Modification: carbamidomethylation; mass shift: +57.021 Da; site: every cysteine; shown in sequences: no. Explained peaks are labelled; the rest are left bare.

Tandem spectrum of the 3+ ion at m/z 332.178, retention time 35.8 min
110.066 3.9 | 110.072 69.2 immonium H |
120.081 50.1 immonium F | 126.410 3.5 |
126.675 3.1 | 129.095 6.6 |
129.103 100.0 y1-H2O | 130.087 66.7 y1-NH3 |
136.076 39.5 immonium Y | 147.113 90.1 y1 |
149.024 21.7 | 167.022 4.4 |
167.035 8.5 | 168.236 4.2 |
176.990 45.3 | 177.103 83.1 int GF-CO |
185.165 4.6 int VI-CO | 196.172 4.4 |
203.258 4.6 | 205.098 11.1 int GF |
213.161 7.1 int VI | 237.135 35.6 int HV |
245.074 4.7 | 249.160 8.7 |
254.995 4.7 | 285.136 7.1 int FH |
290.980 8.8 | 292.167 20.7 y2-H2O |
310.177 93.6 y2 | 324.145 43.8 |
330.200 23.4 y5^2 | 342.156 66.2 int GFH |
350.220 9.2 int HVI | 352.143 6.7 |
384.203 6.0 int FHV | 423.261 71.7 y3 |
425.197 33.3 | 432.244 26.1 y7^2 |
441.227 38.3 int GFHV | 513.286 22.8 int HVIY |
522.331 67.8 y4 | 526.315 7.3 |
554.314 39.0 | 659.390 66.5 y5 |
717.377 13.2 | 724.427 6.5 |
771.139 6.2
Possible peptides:
1) MGFHVIYK (confidence 99%)
Chemical formula: C48H71N11O10S
Calculated monoisotopic mass: 993.5106 Da
Share of listed intensity explained: 79%
From protein: Histone-lysine N-methyltransferase SETDB1 (SETDB1, Q15047)
Protein positions: 621-628
Neutral mass: 993.512 Da

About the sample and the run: Origin (species): Homo sapiens. The enzyme used for digestion was trypsin. Fragmentation technique: HCD.